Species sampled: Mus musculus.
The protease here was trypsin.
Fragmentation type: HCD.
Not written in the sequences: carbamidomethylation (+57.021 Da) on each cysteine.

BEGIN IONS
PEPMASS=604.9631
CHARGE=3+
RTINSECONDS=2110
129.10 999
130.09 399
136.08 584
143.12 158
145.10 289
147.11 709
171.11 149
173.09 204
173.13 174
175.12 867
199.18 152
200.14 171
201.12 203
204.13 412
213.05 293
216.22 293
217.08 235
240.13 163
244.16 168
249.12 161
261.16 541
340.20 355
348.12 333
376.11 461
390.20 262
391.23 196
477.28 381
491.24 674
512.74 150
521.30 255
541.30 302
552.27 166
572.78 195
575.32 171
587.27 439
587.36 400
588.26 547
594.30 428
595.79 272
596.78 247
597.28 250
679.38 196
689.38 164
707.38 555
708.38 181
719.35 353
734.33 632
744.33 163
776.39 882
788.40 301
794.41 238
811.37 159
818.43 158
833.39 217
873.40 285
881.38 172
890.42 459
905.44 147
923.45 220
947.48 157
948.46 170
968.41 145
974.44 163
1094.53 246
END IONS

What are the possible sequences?
TAIHNGLSENGLDTEGGK
Confidence in the match: 99%

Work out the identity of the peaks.
129.10: y_1-18, 776.39: y_8, 147.11: y_1, 491.24: y_5, 707.38: b_7, 588.26: y_6-18, 261.16: y_3, 890.42: y_9, 594.30: b_6, 204.13: y_2, 130.09: y_1-17, 719.35: y_7, 145.10: a_2, 873.40: y_9-17, 595.79: b_12-17^2, 390.20: y_4, 1094.53: b_11, 794.41: b_8, 217.08: int SE, 923.45: b_9, 173.09: b_2, 201.12: int LS, 679.38: a_7, 173.13: int LS-28, 143.12: int GL-28, 171.11: int GL, 905.44: b_9-18

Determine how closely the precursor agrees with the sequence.
Calculated m/z 604.9623 implies an error of +1.4 ppm.

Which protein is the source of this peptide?
NAD kinase (Nadk, P58058), residues 254 to 271.

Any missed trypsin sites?
Zero.

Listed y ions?
y1, y2, y3, y4, y5, y7, y8 and y9.